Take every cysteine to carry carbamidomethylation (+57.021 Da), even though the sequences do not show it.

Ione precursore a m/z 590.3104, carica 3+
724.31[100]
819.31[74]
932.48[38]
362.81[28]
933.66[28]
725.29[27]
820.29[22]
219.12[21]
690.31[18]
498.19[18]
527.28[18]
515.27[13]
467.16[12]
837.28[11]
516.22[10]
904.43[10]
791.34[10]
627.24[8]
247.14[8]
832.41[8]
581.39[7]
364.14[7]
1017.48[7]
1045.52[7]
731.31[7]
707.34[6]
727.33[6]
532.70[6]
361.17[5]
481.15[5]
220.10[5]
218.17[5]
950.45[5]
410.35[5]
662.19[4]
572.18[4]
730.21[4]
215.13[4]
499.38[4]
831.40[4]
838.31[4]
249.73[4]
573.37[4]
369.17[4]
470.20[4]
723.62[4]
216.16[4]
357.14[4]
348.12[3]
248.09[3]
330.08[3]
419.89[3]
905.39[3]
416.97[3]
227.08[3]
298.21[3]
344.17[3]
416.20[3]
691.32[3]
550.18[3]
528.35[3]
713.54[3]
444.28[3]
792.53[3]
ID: RAEIGYEIIPEHWR (confidence 99%)
Formula: C81H121N23O22
Theoretical neutral mass: 1767.9057 Da
Mass error: +2.1 ppm
Share of listed intensity explained: 68%
Cleavages seen: 10 of 13
Protein match: Uncharacterized N-acetyltransferase YoaA (yoaA, O34569)
Residues: 91-104
Protein's organism: Bacillus subtilis
Residues the ladder does not order: R1-E3, W13-R14
Fragment annotation: y2 = 361.17; y3 = 498.19; y4 = 627.24; y5 = 724.31; y5++ = 362.81; y6 = 837.28; y7 = 950.45; b3 = 357.14; b4 = 470.20; b5 = 527.28; b6 = 690.31; b7 = 819.31; b8 = 932.48; b9 = 1045.52; y2-NH3 = 344.17; y3-NH3 = 481.15; a7 = 791.34; a8 = 904.43; y3 13C = 499.38; b5 13C = 528.35; b6 13C = 691.32; y5 13C = 725.29; b7 13C = 820.29; y6 13C = 838.31; b8 13C = 933.66

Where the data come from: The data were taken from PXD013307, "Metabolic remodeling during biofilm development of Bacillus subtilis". The sample comes from Bacillus subtilis subsp. subtilis NCIB 3610 = ATCC 6051 = DSM 10. Sample details: strain: NCIB 3610; material: pellicle biofilm cells; time: 32 h. Enzyme used for proteolysis: trypsin. Peptide fragmentation: HCD. Fragments were measured at unit resolution, so match them within 0.5 m/z.